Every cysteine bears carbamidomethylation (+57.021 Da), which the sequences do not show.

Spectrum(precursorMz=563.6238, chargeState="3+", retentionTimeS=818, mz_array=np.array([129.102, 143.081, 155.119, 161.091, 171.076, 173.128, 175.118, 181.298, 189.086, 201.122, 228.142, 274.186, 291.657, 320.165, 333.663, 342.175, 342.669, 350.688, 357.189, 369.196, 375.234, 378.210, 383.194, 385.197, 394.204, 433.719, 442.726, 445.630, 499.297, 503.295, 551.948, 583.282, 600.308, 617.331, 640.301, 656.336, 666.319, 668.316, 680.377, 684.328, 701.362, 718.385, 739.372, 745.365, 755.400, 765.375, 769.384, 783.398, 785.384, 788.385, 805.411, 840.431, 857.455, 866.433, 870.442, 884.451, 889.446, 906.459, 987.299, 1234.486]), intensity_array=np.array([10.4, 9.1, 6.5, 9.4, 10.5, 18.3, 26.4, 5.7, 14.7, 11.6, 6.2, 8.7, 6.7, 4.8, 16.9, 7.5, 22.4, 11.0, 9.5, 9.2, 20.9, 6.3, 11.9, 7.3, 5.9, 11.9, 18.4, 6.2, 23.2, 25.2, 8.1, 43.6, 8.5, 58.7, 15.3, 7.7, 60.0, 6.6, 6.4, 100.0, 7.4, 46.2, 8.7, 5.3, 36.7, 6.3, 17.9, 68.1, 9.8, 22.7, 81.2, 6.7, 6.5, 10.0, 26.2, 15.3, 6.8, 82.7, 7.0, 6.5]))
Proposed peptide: AREPETVTSTNQTVR, probability 99%
Matched intensity: 80% | Bonds covered: 12 of 14 | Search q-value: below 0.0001 | Stretches of unproven order: A1-R2, P4-E5
Peak annotations: 684.328 [b6]; 906.459 [y8]; 805.411 [y7]; 783.398 [b7]; 666.319 [b6-H2O]; 617.331 [y5]; 718.385 [y6]; 583.282 [b5]; 755.400 [a7]; 175.118 [y1]; 503.295 [y4]; 788.385 [y7-NH3]; 342.669 [b6++]; 375.234 [y3]; 442.726 [b8++]; 173.128 [int(TV-CO)]; 333.663 [b6-H2O++]; 884.451 [b8]; 189.086 [int(TS)]; 433.719 [b8-H2O++]; 383.194 [b7-H2O++]; 201.122 [int(TV)]; 350.688 [y6-H2O++]; 171.076 [int(TS-H2O)]; 866.433 [b8-H2O]; 357.189 [b3]; 161.091 [int(TS-CO)]; 274.186 [y2]; 600.308 [y5-NH3]; 656.336 [a6]; 701.362 [y6-NH3]; 889.446 [y8-NH3]; 765.375 [b7-H2O]; 228.142 [b2]; 394.204 [y7-H2O++]

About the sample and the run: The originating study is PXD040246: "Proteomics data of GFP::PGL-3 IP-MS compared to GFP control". Origin (species): Caenorhabditis elegans. The sample: material: embryos; treatment: heat stress (26 °C); extract: GFP-Trap immunoprecipitation. The proteins had been digested by trypsin. Tandem mass spectra were obtained on Orbitrap Exploris 480 by means of HCD fragmentation.